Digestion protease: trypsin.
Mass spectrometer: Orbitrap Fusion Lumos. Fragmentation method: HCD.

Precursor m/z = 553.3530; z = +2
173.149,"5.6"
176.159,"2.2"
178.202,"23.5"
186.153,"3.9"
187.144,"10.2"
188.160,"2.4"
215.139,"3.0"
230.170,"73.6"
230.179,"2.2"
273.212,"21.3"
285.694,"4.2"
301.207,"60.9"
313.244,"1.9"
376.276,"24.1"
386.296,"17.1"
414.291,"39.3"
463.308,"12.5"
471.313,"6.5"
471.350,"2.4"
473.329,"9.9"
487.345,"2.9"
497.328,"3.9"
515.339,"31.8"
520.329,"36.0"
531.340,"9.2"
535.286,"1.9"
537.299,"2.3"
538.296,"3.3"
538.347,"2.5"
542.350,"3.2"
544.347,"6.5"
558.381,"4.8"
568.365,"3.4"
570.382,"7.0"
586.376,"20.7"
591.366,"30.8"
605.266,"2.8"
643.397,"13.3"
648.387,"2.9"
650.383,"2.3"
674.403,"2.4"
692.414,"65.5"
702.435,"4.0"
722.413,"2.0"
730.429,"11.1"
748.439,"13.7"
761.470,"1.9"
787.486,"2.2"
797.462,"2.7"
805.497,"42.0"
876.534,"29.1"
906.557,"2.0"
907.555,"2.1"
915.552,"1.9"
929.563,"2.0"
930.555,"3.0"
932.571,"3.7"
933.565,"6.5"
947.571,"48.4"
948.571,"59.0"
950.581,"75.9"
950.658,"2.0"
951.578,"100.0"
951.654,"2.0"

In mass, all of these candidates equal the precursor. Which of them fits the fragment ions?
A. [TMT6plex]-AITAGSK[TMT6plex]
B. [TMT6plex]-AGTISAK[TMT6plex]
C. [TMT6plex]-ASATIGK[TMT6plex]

The answer is A. The b and y ions that match come to 12 for A, 4 for B and 4 for C.

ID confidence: very strong
Assignments: 376.28 y1, 463.31 y2, 520.33 y3, 591.37 y4, 692.41 y5, 805.50 y6, 301.21 b1, 414.29 b2, 515.34 b3, 586.38 b4, 643.40 b5, 730.43 b6, 674.40 y5-H2O, 787.49 y6-H2O, 497.33 b3-H2O, 568.37 b4-H2O, 273.21 a1, 386.30 a2, 487.35 a3, 558.38 a4, 702.44 a6, 544.35 parent-H2O++, 187.14 int IT-CO, 215.14 int IT, 230.17 cleaved tag